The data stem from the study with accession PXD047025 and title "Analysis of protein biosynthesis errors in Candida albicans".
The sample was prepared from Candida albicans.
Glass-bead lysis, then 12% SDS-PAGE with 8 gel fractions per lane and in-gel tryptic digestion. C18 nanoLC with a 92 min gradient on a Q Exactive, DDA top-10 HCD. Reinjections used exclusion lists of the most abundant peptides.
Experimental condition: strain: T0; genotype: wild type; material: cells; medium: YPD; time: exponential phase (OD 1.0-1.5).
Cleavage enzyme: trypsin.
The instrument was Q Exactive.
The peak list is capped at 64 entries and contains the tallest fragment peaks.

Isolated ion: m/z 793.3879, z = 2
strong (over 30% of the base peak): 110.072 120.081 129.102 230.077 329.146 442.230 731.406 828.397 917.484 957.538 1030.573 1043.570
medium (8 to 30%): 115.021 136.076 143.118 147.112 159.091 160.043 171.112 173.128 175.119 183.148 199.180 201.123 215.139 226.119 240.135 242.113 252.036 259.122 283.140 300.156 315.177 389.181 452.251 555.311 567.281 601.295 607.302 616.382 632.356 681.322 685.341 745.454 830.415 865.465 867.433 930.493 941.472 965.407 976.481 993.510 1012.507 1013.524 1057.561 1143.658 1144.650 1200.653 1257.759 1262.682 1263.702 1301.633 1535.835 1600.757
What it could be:
* NAPGSFALFGGN[+0.9840]SFAK, 0.90
Calculated mass: 1584.7573 Da; Bonds covered: 8 of 15; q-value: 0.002; Source protein: Mitochondrial thiamine pyrophosphate carrier 1 (YHM1, A0A1D8PPR4); Organism: Candida albicans; Measured neutral mass: 1584.761 Da
Annotated peaks:
120.081 → imm F
129.102 → y1-H2O
147.112 → y1
201.123 → y2-NH3
283.140 → b3
452.251 → y4
567.281 → y5
681.322 → y7
828.397 → y8
941.472 → y9
1012.507 → y10